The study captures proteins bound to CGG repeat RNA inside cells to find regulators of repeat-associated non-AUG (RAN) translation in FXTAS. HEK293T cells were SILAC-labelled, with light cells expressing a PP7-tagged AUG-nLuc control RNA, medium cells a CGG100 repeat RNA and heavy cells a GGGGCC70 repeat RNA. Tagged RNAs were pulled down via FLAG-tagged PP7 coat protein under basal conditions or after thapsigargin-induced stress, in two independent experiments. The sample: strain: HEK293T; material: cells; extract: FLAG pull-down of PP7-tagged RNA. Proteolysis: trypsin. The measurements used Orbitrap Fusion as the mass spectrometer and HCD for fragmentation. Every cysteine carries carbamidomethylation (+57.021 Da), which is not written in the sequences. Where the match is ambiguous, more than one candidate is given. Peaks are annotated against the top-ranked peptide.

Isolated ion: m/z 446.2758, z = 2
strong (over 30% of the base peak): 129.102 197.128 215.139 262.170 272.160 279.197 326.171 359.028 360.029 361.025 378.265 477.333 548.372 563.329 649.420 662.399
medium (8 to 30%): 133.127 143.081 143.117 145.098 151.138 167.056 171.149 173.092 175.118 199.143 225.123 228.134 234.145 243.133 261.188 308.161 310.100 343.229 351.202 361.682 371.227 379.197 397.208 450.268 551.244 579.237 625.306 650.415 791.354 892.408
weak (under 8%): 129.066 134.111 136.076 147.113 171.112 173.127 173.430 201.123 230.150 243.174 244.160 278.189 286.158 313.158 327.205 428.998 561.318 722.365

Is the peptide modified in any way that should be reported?
Yes. Modification list: a SILAC label on K8.

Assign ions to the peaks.
y1+ at 151.138, y2+ at 279.197, y3+ at 378.265, y4+ at 477.333, y5+ at 548.372, y6+ at 649.420, b2+ at 243.133, y1-H2O+ at 133.127, y1-NH3+ at 134.111, y2-H2O+ at 261.188, y2-NH3+ at 262.170, b2-H2O+ at 225.123, b3-H2O+ at 326.171, b4-H2O+ at 397.208, a2+ at 215.139, internal TAV at 272.160, internal VVQ at 327.205, internal TAVV at 371.227

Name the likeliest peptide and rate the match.
ELTAVVQK[+4.0251] (0.99)